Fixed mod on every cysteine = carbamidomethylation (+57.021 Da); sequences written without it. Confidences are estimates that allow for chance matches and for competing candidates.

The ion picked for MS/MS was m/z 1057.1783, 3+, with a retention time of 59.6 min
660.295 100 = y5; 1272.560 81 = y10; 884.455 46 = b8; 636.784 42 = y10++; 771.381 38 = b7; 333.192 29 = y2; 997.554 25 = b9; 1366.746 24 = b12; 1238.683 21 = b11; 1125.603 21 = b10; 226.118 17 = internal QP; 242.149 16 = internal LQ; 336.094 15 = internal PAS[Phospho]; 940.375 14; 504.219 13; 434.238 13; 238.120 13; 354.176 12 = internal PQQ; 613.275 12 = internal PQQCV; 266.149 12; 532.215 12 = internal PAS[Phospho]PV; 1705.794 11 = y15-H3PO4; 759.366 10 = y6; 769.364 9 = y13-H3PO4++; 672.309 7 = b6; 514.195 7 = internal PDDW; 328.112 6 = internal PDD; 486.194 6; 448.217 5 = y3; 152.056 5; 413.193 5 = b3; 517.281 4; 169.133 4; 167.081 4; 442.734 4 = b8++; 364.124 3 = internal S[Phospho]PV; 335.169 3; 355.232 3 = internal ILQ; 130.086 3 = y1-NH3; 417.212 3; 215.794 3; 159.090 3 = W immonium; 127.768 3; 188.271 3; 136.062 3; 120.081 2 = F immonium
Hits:
* FQHTSAVILQLQPAS[Phospho]PVPQQCVPDDWK [0.99]
Mods: phosphorylation on S15; Elemental formula: C139H214N37O44PS; Precursor error: +0.9 ppm; Backbone bonds with an ion: 13 of 26; From protein: Isoform 5 of Polyhomeotic-like protein 2 (PHC2, Q8IXK0-5); Residues: 448-474; Species: Homo sapiens; Observed mass: 3168.513 Da; Residues whose order the peaks leave open: F1-H3, T4-A6, P13-V17, P18-C21, P23-D24, W26-K27

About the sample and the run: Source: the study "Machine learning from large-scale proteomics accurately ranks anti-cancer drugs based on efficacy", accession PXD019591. Biological source: Homo sapiens. The sample: material: cancer cell line. Proteins were proteolysed with trypsin. Instrument of acquisition: Q Exactive Plus.